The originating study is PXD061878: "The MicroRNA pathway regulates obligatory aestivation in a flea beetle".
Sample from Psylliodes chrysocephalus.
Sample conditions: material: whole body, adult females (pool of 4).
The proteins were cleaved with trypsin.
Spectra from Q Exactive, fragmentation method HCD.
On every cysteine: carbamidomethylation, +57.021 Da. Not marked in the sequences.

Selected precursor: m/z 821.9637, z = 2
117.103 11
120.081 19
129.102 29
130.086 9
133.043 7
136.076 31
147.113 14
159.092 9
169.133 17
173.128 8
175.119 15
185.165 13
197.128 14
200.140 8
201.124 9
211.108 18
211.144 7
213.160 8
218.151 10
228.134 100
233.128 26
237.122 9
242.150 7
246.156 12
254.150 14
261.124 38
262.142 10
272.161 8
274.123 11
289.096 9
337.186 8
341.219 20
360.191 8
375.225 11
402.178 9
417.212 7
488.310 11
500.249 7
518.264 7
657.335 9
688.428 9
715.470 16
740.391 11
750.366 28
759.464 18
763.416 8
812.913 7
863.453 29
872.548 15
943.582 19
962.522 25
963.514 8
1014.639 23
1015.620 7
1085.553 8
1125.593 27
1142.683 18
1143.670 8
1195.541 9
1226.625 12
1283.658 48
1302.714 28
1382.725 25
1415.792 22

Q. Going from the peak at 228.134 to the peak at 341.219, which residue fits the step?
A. The peaks are 113.085 apart, matching leucine or isoleucine (L/I) with residue mass 113.084.

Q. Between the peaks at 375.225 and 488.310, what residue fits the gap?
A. The two peaks differ by 113.085; this matches leucine or isoleucine (L/I), residue mass 113.084.

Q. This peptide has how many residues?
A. 15 residues long.

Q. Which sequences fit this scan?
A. VQICQAALATVLLDK
Certainty: almost certain

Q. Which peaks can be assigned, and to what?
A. y1+ = 147.113; y2+ = 262.142; y3+ = 375.225; y4+ = 488.310; y6+ = 688.428; y7+ = 759.464; y8+ = 872.548; y9+ = 943.582; y11+ = 1142.683; y12+ = 1302.714; y13+ = 1415.792; b2+ = 228.134; b3+ = 341.219; y1-H2O+ = 129.102; y1-NH3+ = 130.086; y14-H2O++ = 763.416; b2-NH3+ = 211.108; a2+ = 200.140; int(ATV-H2O) = 254.150; int(ATV) = 272.161; immonium C(cam) = 133.043

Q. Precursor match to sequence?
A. The calculated value is m/z 821.9635, and the resulting error is +0.3 ppm.

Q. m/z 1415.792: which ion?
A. For m/z 1415.792, the assignment is y13+: the last 13 residues (ICQAALATVLLDK), charge 1+.

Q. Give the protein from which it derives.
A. Methylcrotonoyl-CoA carboxylase subunit alpha, mitochondrial (PSYICH_LOCUS3773, A0A9P0G5B5), residues 489 to 503.